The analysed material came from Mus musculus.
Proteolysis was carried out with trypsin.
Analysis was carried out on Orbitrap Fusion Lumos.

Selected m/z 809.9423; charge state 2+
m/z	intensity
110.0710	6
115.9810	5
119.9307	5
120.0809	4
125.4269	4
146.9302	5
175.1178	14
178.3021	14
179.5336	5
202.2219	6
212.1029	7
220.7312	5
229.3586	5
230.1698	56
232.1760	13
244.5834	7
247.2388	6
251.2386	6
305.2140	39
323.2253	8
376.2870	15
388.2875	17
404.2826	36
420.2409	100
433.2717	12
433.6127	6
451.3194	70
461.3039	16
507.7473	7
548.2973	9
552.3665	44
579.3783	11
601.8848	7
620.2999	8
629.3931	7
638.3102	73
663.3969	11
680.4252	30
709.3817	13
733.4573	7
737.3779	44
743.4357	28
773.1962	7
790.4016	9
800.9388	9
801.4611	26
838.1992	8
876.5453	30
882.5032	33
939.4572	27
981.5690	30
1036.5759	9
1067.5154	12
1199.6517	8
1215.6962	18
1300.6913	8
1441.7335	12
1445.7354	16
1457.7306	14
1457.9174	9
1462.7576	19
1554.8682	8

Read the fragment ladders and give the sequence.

The precursor, m/z 809.9423 with charge state 2+, has neutral mass 1617.870 Da.

Series: y; read from: C-terminus; start: water plus a proton (19.018):
y1 451.3194: +432.3016 = K(+304.21)
y2 552.3665: +101.0471 = T
y3 680.4252: +128.0587 = Q
y5 882.5032: +202.0780 = maybe A + M, or C + V, or D + S, or T + T; order not shown
y6 981.5690: +99.0658 = V
The gap from the last y ion to the whole peptide (MH+) is 637.31, which corresponds to maybe M(+15.99) + W, after taking off the terminal +304.21; order not shown

Reading the b ions from the N-terminus, with a proton (1.007) as the start:
b1 420.2409: +419.2336 = D with the terminal +304.21
b? 638.3102: +218.0693 = maybe A + M(+15.99), or M + S; order not shown
b? 737.3779: +99.0677 = V
b? 939.4572: +202.0793 = maybe A + M, or C + V, or T + T; order not shown
b? 1067.5154: +128.0582 = Q
Delta mass, final b ion to full peptide (MH+ minus water): 533.35 = maybe K(+304.21) + T; order not shown

Partial sequence: [TMTpro]-D[218.0693]V[202.0793]QTK[TMTpro].

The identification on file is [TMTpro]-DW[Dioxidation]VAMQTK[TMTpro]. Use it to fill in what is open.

The gap of 218.0693 is W[Dioxidation], calculated 218.069.
The gap of 202.0793 is AM, calculated 202.078.
Total: 1617.868 Da calculated, 1617.870 Da from the precursor.

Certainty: probable
What each peak is: 305.21 is tag ion, 420.24 is b1, 451.32 is y1, 552.37 is y2, 620.30 is b2-H2O, 638.31 is b2, 663.40 is y3-NH3, 680.43 is y3, 709.38 is a3, 737.38 is b3, 790.40 is b4-H2O, 800.94 is precursor-H2O++, 882.50 is y5, 939.46 is b5, 981.57 is y6, 1067.52 is b6